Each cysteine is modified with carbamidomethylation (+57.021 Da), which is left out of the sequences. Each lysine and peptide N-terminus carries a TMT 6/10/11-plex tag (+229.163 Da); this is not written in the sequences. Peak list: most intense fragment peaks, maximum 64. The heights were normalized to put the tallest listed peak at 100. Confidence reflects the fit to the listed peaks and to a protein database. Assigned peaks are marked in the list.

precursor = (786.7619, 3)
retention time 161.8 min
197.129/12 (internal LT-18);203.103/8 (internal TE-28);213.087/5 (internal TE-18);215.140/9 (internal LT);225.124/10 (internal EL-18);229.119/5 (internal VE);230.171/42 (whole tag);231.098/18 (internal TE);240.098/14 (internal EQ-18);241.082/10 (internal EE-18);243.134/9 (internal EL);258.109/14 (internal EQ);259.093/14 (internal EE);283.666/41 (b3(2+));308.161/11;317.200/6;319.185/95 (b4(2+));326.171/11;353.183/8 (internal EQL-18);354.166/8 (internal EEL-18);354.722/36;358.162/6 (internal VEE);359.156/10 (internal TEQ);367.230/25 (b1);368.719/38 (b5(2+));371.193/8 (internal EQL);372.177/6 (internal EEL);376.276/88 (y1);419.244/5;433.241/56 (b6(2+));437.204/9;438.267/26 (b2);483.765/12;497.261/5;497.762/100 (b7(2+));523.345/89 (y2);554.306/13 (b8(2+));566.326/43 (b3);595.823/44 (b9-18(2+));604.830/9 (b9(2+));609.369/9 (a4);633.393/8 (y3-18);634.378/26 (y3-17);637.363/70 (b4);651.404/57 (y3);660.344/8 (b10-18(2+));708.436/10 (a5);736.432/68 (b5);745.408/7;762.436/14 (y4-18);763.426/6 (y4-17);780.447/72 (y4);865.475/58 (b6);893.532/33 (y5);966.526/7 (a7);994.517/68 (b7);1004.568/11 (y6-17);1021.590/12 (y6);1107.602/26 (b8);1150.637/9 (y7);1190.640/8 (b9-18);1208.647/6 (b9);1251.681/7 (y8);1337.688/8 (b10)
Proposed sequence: HAQAVEELTEQLEQFK (99%)
Calculated monoisotopic mass: 2357.2633 Da
Precursor error: +0.3 ppm
Explained intensity: 94%
Cleavages seen: 15 of 15
Source protein: Myosin-11 (MYH11, P35749)
Position in protein: 1201-1216
Species: Homo sapiens
Precursor neutral mass: 2357.264 Da
Residues the ladder does not order: none

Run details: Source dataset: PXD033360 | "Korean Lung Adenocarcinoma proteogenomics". In terms of species, the sample is from Homo sapiens. Sample details: material: lung tissue; clinical group: never-smoker lung adenocarcinoma without EGFR or ALK alteration; extract: tryptic peptides, high-pH reversed-phase fraction, global proteome; fraction: 11. Enzymatic digestion was performed using trypsin. Fragmentation was carried out by HCD, with Q Exactive as the instrument.